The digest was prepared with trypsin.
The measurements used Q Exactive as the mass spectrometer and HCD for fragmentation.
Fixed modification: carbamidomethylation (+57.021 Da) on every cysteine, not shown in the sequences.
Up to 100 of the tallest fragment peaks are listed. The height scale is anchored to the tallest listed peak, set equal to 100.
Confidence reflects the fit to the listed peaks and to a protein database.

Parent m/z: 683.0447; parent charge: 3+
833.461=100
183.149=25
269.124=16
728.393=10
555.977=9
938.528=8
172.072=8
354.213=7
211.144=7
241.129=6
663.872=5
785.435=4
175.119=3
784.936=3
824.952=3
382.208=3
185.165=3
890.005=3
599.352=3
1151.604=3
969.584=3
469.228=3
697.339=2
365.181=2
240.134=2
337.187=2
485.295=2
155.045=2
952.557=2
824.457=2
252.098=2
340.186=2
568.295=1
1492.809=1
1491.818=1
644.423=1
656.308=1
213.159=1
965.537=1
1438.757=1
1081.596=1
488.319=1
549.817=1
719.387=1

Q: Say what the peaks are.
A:
175.119,y1
644.423,y5
969.584,y8
485.295,y8++
549.817,y9++
599.352,y10++
663.872,y11++
728.393,y12++
784.936,y13++
833.461,y14++
890.005,y15++
938.528,y16++
172.072,b2
269.124,b3
382.208,b4
952.557,y8-NH3
1081.596,y9-NH3
1438.757,y12-NH3
719.387,y12-H2O++
824.457,y14-H2O++
824.952,y14-NH3++
155.045,b2-NH3
252.098,b3-NH3
365.181,b4-NH3
241.129,a3
354.213,a4
183.149,int. PI-CO
211.144,int. PI
340.186,int. PIE
469.228,int. PIEE
568.295,int. PIEEV
697.339,int. PIEEVE
785.435,y13++ isotope

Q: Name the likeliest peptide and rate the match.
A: GNPIPIEEVEPVESILRR, probability 0.99